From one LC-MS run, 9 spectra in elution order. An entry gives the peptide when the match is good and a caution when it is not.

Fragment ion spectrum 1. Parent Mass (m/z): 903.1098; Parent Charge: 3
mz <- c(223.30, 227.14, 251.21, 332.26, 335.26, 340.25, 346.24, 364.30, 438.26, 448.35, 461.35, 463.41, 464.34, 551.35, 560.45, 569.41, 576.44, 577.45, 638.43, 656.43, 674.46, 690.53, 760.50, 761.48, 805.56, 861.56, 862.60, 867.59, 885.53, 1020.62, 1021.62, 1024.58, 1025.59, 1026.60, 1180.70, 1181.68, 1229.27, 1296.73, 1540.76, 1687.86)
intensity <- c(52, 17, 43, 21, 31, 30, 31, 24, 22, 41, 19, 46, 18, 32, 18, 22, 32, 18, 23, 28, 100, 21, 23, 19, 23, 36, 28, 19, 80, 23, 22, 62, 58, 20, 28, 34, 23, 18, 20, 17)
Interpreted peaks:
a2: 223.30
b2: 251.21
y3: 332.26
b3: 364.30
y4: 461.35
b4: 463.41
b4 iso1: 464.34
y5: 560.45
b5: 576.44
b6: 690.53
y7: 760.50
b7: 805.56
y8: 861.56
y9: 1024.58
y11: 1180.70
y22^2+: 1229.27
Candidate: HILVINDSQ[+0.9840]FDDEGVYTAEVEGKK
Reliability: low, 40%
Runners-up: HILVINDSQFDDEGVYTAEVEGKK at M+1 - very low, 10%; another sequence or form - low, 50%

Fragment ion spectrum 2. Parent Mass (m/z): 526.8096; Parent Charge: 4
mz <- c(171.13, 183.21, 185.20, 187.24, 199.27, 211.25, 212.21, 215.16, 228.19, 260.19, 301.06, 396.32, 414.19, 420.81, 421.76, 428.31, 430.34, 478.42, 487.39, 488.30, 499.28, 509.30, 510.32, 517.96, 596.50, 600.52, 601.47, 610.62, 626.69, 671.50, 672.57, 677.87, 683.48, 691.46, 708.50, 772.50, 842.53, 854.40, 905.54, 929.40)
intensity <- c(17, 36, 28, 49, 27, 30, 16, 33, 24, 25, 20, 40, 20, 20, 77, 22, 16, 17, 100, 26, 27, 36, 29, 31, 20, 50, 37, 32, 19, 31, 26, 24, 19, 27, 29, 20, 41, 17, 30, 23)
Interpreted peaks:
y3^2+: 187.24
y2 or a3: 260.19
y6^2+: 301.06
y4: 430.34
y5: 487.39
y5 iso1: 488.30
y6: 600.52
b12^2+: 610.62
y7: 671.50
b14-H2O^2+: 708.50
y8: 772.50
Candidate: ASED[-18.0106]LKKHGATVLTALGGILK
Reliability: low, 45%
Runners-up: AS[-18.0106]EDLKKHGATVLTALGGILK - very low, 20%; ASE[-18.0106]DLKKHGATVLTALGGILK - very low, 15%; ASEDLKKHGAT[-18.0106]VLTALGGILK - very low, 5%; another sequence or form - very low, 15%
These differ only in where the modification sits.
Protein's organism: Homo sapiens

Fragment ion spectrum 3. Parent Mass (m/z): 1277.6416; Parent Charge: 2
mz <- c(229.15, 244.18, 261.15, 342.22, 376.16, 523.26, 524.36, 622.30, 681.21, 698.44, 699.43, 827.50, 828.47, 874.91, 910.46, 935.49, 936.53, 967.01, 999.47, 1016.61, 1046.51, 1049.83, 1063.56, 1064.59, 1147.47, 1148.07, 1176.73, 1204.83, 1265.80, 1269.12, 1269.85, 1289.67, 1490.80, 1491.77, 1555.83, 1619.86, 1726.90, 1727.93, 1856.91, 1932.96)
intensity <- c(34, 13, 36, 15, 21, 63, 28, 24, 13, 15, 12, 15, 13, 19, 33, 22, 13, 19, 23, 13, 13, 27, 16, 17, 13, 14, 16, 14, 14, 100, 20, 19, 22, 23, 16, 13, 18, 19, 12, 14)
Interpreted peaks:
b2: 229.15
y2-NH3: 244.18
y2: 261.15
b3: 342.22
y3: 376.16
y4: 523.26
y4 iso1: 524.36
y5: 622.30
b6: 698.44
b7: 827.50
b15^2+: 874.91
b16^2+: 910.46
y8: 935.49
y8 iso1: 936.53
b17^2+: 967.01
b9: 999.47
b18^2+: 1016.61
y9-NH3: 1046.51
y18^2+: 1049.83
y9: 1063.56
y10: 1176.73
b21^2+: 1204.83
p-H2O^2+: 1269.12
y11: 1289.67
b13: 1491.77
y13: 1555.83
b14: 1619.86
y15: 1727.93
y16: 1856.91
b17: 1932.96
Candidate: NNIDKLEGDHQ[+0.9840]LIQEALVFDNK
Reliability: high, 98%
Runners-up: none found
Modified residues: deamidation on Q11; Error: -1.0 ppm; Protein's organism: Homo sapiens; Order not shown by the fragments: K5-L6, G8-D9, H10-Q11

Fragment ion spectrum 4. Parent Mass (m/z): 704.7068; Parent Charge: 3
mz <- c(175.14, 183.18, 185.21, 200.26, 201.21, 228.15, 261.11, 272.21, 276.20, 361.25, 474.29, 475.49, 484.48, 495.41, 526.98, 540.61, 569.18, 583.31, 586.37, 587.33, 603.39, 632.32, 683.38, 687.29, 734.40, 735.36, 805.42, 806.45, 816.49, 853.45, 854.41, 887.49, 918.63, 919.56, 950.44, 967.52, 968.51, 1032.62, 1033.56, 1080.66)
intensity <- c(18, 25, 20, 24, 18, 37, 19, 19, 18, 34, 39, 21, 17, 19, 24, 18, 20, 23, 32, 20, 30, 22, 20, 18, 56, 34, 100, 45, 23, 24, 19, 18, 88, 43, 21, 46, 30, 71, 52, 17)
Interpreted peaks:
a2: 200.26
b2: 228.15
y2-H2O: 272.21
y3: 361.25
y4: 474.29
b9^2+: 484.48
b5: 586.37
y5: 603.39
b6: 683.38
y6: 734.40
y6 iso1: 735.36
y7: 805.42
y7 iso1: 806.45
b8: 853.45
y8: 918.63
y8 iso1: 919.56
b9: 967.52
b9 iso1: 968.51
y9: 1032.62
y9 iso1: 1033.56
b10: 1080.66
Candidate: LNKDDPIGNINLAMEIAE[+14.0157]K
Reliability: medium, 80%
Runners-up: LNKDDPIGNINLAMEIAEK[+14.0157] - very low, 5%; another sequence or form - very low, 15%
These differ only in where the modification sits.
Protein's organism: Homo sapiens

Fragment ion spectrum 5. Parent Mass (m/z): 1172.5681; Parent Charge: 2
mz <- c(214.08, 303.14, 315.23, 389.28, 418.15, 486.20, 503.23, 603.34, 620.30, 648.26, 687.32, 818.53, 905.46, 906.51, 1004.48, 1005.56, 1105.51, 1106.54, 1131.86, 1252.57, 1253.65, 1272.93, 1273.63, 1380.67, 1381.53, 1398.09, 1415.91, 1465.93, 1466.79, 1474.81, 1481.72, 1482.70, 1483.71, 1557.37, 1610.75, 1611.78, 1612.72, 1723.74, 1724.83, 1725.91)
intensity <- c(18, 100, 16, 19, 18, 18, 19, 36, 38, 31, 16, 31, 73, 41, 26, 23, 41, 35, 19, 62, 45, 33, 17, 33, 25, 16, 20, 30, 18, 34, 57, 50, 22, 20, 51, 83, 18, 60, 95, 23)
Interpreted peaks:
y2: 303.14
b4-H2O: 389.28
y3: 418.15
b5-H2O: 503.23
b6-NH3: 603.34
b6: 620.30
y5: 648.26
y7: 818.53
y8: 905.46
y8 iso1: 906.51
y9: 1004.48
y10: 1105.51
y10 iso1: 1106.54
y11: 1252.57
y11 iso1: 1253.65
y13: 1482.70
y13 iso1: 1483.71
y14: 1611.78
y14 iso1: 1612.72
y15: 1724.83
y15 iso1: 1725.91
Candidate: ASFTNVIETQ[+0.9840]FTVSGLTEDQR
Reliability: medium, 70%
Runners-up: ASFTNVIETQFTVSGLTEDQR at M+1 - very low, 15%; another sequence or form - very low, 15%
A deamidated peptide is hard to tell from a heavier isotope of the unmodified one.
Protein's organism: Homo sapiens

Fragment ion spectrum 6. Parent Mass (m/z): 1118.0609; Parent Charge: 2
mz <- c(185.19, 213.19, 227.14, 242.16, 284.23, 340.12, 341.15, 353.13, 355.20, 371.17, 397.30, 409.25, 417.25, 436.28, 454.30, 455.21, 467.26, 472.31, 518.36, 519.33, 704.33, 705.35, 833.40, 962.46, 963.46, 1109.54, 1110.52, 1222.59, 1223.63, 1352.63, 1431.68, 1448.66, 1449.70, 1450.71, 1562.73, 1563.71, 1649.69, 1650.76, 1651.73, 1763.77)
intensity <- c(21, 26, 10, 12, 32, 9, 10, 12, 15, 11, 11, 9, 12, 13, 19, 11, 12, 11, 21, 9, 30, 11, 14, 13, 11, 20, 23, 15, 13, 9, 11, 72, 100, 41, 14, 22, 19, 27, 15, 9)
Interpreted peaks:
a2: 185.19
b2: 213.19
b3: 284.23
b4-H2O: 353.13
b4: 371.17
y4: 417.25
b5-H2O: 454.30
b5: 472.31
y5: 518.36
y5 iso1: 519.33
y6: 704.33
y6 iso1: 705.35
y7: 833.40
y8: 962.46
y10: 1222.59
y10 iso1: 1223.63
y12-NH3: 1431.68
y12: 1448.66
y13: 1563.71
y14: 1650.76
y14 iso1: 1651.73
y15: 1763.77
Candidate: IVASTLSN[+0.9840]PELFEEWTGNVK
Reliability: medium, 75%
Runners-up: another sequence or form - very low, 25%

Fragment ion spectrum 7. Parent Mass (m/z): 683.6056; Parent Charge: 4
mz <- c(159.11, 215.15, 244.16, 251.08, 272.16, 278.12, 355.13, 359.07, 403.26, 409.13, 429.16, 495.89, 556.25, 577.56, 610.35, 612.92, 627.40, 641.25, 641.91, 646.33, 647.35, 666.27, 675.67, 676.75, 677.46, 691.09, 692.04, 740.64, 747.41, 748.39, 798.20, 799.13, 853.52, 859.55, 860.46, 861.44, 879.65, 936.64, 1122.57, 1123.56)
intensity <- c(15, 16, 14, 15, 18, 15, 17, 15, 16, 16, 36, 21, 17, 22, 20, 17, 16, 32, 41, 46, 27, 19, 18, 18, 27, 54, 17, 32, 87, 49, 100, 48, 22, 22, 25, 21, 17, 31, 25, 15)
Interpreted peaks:
immonium W: 159.11
a3: 244.16
b3: 272.16
y3: 403.26
b4: 409.13
b9^2+: 495.89
b5: 556.25
b10^2+: 577.56
b11^2+: 612.92
b12^2+: 641.25
y5: 646.33
b13^2+: 691.09
b14^2+: 740.64
y6: 747.41
y6 iso1: 748.39
b15^2+: 798.20
b8: 853.52
y7: 860.46
b16^2+: 879.65
b17^2+: 936.64
Candidate: AEAHFALIHYAGVVDYNITGWLE[+14.0157]K
Reliability: medium, 80%
Runners-up: AEAHFALIHYAGVVDYNITGWLEK[+14.0157] - very low, 5%; another sequence or form - very low, 15%
These differ only in where the modification sits.
Protein's organism: Homo sapiens

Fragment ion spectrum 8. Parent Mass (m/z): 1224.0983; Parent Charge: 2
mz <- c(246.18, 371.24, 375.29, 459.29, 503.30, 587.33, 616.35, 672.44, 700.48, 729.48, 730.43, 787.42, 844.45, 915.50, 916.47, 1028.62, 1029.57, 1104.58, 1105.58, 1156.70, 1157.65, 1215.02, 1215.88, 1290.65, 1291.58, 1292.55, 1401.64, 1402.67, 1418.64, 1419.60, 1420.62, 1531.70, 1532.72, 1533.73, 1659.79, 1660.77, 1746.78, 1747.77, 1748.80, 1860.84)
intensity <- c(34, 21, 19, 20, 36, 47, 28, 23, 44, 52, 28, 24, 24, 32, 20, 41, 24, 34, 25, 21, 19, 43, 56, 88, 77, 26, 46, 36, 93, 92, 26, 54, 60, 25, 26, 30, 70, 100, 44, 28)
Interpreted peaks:
y2: 246.18
b3: 371.24
y3: 375.29
y4: 503.30
b5: 587.33
y5: 616.35
a6: 672.44
b6: 700.48
y6: 729.48
y6 iso1: 730.43
b7: 787.42
y7: 844.45
b8: 915.50
b8 iso1: 916.47
b9: 1028.62
b9 iso1: 1029.57
y9: 1104.58
y9 iso1: 1105.58
b10: 1157.65
p-H2O^2+: 1215.02
y11: 1290.65
y11 iso1: 1291.58
y13: 1532.72
y13 iso1: 1533.73
y14: 1660.77
y15: 1747.77
y15 iso1: 1748.80
y16: 1860.84
Candidate: KLETDISQIQ[+0.9840]GEMEDIIQEAR
Reliability: low, 60%
Runners-up: KLETDISQ[+0.9840]IQGEMEDIIQEAR - very low, 30%
These differ only in where the modification sits.
Protein's organism: Homo sapiens

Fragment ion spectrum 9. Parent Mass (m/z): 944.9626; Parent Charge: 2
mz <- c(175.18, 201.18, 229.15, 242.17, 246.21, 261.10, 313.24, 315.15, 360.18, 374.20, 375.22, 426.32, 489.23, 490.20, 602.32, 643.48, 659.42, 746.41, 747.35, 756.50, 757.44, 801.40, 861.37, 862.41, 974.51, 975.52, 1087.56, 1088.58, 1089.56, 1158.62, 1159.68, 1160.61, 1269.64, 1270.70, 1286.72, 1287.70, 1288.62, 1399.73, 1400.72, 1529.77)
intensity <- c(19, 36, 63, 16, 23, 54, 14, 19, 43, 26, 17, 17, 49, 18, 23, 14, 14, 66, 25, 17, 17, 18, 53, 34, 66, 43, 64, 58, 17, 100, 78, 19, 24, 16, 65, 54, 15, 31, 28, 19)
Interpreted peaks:
y1: 175.18
a2: 201.18
b2: 229.15
y2: 246.21
b3: 360.18
y3: 375.22
b4: 489.23
b4 iso1: 490.20
b5: 602.32
y5: 659.42
y6: 746.41
y6 iso1: 747.35
b13^2+: 757.44
b7: 801.40
y7: 861.37
y7 iso1: 862.41
y8: 974.51
y8 iso1: 975.52
y9: 1087.56
y10: 1158.62
y10 iso1: 1159.68
y11-NH3: 1269.64
y11-NH3 iso1: 1270.70
y11: 1286.72
y11 iso1: 1287.70
y12: 1399.73
y12 iso1: 1400.72
Candidate: DLMELQALIDSHFEAR at M+1
Reliability: medium, 75%
Runners-up: DLMELQ[+0.9840]ALIDSHFEAR - very low, 5%; another sequence or form - very low, 20%
A deamidated peptide is hard to tell from a heavier isotope of the unmodified one.

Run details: The sample derives from Homo sapiens. Experimental condition: material: skeletal muscle biopsy; clinical group: healthy (no neuromuscular disorder); extract: whole tissue protein lysate, tryptic digest. Protein digestion was performed with trypsin. Spectra were recorded on Orbitrap Fusion Lumos using HCD fragmentation. The fragment scans are low resolution (about ±0.5 m/z).